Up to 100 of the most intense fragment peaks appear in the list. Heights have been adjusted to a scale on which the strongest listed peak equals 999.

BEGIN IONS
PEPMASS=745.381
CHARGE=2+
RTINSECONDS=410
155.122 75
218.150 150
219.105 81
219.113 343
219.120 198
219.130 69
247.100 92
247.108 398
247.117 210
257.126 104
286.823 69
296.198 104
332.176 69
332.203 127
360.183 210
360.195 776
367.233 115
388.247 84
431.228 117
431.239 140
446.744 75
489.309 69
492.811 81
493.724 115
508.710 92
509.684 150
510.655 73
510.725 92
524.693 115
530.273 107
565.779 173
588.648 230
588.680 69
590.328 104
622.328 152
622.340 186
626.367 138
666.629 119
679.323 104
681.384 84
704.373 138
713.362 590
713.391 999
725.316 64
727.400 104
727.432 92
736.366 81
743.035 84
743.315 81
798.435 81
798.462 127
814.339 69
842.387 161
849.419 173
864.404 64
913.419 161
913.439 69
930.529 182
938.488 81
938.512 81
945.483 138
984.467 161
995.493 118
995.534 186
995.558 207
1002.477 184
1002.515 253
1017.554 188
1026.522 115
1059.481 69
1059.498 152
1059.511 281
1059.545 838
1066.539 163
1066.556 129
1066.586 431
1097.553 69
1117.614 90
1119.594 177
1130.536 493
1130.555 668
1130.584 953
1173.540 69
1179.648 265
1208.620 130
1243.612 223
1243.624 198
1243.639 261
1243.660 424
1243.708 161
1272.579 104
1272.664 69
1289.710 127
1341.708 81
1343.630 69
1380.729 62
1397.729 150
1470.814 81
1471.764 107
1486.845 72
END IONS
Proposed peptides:
1. M[+15.9949]VIAGGM[+15.9949]ATHTAVAK | almost certain, 99%
Modifications: oxidation on M1 and oxidation on M7 | Monoisotopic mass: 1488.7429 Da | Intensity explained: 30% | Order taken from the database: M1-V2, T11-A12
Assignments: y2 = 218.15 | y5 = 489.31 | y6 = 626.37 | y7 = 727.40 | y8 = 798.44 | y9 = 945.48 | y10 = 1002.52 | y11 = 1059.51 | y11^2+ = 530.27 | y12 = 1130.56 | y12^2+ = 565.78 | y13 = 1243.64 | y13^2+ = 622.33 | b2 = 247.11 | b3 = 360.20 | b4 = 431.23 | b9 = 864.40 | b12 = 1173.54 | b14 = 1343.63 | y12-CH4SO = 1066.56 | y13-CH4SO = 1179.65 | y13-CH4SO^2+ = 590.33 | b3-CH4SO = 296.20 | b4-CH4SO = 367.23 | a2 = 219.11 | a3 = 332.20 | parent-H2O^2+ = 736.37

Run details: The protein sample was treated with trypsin for digestion. The instrument in this experiment was Q Exactive HF.